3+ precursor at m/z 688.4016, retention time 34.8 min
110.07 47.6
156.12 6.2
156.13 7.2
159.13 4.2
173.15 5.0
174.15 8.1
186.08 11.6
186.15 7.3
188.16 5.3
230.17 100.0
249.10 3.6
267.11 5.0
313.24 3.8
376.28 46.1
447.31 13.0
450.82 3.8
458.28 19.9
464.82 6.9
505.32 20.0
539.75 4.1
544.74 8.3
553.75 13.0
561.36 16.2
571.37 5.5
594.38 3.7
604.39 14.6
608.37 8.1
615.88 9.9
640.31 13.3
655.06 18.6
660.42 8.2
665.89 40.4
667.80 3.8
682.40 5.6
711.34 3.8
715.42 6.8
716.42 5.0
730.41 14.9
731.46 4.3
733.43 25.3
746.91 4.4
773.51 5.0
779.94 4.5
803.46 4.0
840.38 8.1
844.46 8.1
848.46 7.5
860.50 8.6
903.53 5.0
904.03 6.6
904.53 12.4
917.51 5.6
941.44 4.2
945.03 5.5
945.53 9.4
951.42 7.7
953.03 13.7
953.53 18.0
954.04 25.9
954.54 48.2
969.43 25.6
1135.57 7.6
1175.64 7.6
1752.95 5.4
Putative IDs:
  [+229.1629]-K[+100.0160]LK[+229.1629]GTEDEVEK[+229.1629] | 90%
Modified residues: a TMT 6/10/11-plex tag on the N-terminus, succinylation on K1, a TMT 6/10/11-plex tag on K3 and a TMT 6/10/11-plex tag on K11; Formula: C82[13C]12H158N17[15N]3O30; Calculated mass: 2062.1766 Da; Error: +3.1 ppm; Matched intensity: 43%; Backbone bonds with an ion: 8 of 10; Neutral mass: 2062.183 Da; Residues the ladder does not order: G4-E6
Peak identities: cleaved tag at 230.17; y(1) at 376.28; b(7)^2 at 665.89; y(4) at 733.43; y(2) at 505.32; b(1) at 458.28; b(8)^2 at 730.41; y(3) at 604.39; b(10)^2 at 844.46; b(6)^2 at 608.37; y(8) at 1135.57; y(5) at 848.46; b(3)^2 at 464.82; y(4)-H2O at 715.42; prec-H2O^3 at 682.40; b(2) at 571.37; b(9)^2 at 779.94; y(9)^2 at 746.91; y(10)^2 at 803.46

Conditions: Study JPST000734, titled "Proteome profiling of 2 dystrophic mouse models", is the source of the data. Organism: Mus musculus. Recorded for this sample: strain: C57BL/6 background; material: tibialis anterior muscle; health: mixed: healthy and Duchenne muscular dystrophy models; time: 16 weeks of age; multiplexed genotypes: wild type, mdx, mdx52 (3 mice each); fraction: IEF fraction 39. Enzymatic digestion was performed using trypsin. MS/MS on Q Exactive, fragmentation by HCD.